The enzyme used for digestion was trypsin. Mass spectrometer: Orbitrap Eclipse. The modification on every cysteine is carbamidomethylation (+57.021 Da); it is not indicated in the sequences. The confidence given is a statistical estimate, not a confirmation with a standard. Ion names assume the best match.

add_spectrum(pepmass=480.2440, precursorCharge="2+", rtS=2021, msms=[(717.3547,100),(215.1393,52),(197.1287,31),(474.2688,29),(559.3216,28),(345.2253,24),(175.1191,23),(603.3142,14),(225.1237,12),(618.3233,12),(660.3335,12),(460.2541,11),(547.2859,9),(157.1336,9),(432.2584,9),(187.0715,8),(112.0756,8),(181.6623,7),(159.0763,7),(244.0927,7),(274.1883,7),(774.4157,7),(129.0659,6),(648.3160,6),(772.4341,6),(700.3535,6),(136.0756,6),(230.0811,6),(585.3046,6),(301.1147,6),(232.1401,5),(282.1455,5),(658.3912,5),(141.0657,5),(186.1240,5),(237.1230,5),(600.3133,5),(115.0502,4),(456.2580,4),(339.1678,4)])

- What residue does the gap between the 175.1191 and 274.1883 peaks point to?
  The difference is 99.0692, which corresponds to valine (V), residue mass 99.0684.

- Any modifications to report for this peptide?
  No, nothing to report.

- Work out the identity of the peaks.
  - 175.1191: y1
- 274.1883: y2
- 345.2253: y3
- 474.2688: y4
- 603.3142: y5
- 660.3335: y6
- 717.3547: y7
- 456.2580: y4-H2O
- 585.3046: y5-H2O
- 225.1237: b2-H2O
- 282.1455: b3-H2O
- 339.1678: b4-H2O
- 215.1393: a2
- 115.0502: internal GG
- 244.0927: internal GGE

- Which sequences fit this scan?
  EIGGEEAVR
Confidence: 99%
Probable second peptide in the scan: GENVVVEGR [z=2] - b2 187.0715, y2 232.1401, b3 301.1147, y4 460.2541, y5 559.3216, y6 658.3912, y7 772.4341